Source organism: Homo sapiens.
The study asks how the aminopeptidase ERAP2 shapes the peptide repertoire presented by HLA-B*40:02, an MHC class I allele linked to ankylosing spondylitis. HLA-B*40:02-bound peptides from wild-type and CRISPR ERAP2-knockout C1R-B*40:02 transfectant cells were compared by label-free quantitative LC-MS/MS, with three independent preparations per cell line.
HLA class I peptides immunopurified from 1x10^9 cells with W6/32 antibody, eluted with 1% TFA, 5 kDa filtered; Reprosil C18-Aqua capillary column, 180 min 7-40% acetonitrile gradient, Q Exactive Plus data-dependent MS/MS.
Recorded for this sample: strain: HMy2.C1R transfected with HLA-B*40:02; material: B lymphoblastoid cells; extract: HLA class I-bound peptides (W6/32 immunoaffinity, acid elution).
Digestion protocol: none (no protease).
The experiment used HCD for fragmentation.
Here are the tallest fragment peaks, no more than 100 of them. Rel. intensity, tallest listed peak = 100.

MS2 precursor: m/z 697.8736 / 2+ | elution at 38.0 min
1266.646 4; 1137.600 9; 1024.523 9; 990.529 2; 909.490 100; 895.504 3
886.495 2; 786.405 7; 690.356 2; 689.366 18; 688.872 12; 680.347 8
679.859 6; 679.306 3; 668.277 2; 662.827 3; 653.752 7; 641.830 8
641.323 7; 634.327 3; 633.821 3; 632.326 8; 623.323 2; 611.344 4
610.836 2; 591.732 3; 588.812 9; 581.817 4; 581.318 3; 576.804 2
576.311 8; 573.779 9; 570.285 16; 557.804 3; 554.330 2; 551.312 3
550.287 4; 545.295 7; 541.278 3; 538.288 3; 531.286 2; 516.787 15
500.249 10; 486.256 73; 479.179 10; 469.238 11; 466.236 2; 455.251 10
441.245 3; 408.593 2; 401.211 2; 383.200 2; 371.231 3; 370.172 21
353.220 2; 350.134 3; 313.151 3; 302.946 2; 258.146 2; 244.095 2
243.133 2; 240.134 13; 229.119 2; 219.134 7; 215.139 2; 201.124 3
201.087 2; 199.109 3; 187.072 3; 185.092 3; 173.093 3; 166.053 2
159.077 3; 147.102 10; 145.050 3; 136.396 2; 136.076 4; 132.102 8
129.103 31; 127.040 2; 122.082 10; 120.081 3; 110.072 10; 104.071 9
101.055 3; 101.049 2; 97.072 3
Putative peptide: KELDPRGVHGSSL (99%)
Share of listed intensity explained: 56% | Protein match: SH3KBP1-binding protein 1 (SHKBP1, Q8TBC3) | Location: 82-94 | Stretches of unproven order: P5-V8
Annotation: 132.102: y1 | 219.134: y2 | 500.249: y5 | 909.490: y9 | 455.251: y9++ | 1024.523: y10 | 1137.600: y11 | 1266.646: y12 | 633.821: y12++ | 258.146: b2 | 371.231: b3 | 486.256: b4 | 895.504: b8 | 516.787: b9++ | 545.295: b10++ | 588.812: b11++ | 632.326: b12++ | 201.124: y2-H2O | 240.134: b2-H2O | 353.220: b3-H2O | 469.238: b4-NH3 | 623.323: b12-H2O++ | 688.872: parent-H2O++ | 689.366: parent-NH3++ | 215.139: int(EL-CO) | 229.119: int(LD) | 243.133: int(EL) | 110.072: H immonium | 634.327: y12++ isotope